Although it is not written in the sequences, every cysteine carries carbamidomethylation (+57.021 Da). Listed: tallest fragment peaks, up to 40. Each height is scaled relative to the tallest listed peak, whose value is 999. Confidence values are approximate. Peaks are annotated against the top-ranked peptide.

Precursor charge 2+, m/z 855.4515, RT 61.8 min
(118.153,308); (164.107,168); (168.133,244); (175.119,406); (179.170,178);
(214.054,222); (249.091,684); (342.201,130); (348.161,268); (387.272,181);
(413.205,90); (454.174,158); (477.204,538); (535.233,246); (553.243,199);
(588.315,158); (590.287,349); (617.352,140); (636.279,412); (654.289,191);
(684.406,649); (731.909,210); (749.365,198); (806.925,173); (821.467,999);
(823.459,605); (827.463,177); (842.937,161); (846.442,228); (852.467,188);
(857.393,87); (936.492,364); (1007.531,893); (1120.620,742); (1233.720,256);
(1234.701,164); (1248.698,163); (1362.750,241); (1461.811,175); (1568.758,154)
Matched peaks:
  175.119 y1 +R
  387.272 y3 +LV
  684.406 y6 +PAE
  821.467 y7 +H
  936.492 y8 +D
  1007.531 y9 +A
  1120.620 y10 +I
  617.352 y11++ +I
  1362.750 y12 +E
  1461.811 y13 +V
  249.091 b2 +TM[+15.9949]
  348.161 b3 +V
  477.204 b4 +E
  590.287 b5 +I
  413.205 b4-CH4SO
  846.442 precursor-H2O++
  342.201 internal-VEI
Best match: TM[+15.9949]VEIIADHPAELVR
Est. probability: 99%
Molecular formula: C74H124N20O24S; Precursor mass error: +3.9 ppm; Explained intensity: 58%; Taxon: Homo sapiens; Observed mass: 1708.888 Da

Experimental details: The analysed material came from Homo sapiens. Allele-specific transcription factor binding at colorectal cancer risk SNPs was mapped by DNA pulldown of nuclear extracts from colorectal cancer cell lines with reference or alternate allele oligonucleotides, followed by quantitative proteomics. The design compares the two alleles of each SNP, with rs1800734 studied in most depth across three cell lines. Proteolysis: trypsin. Ion dissociation was performed by HCD.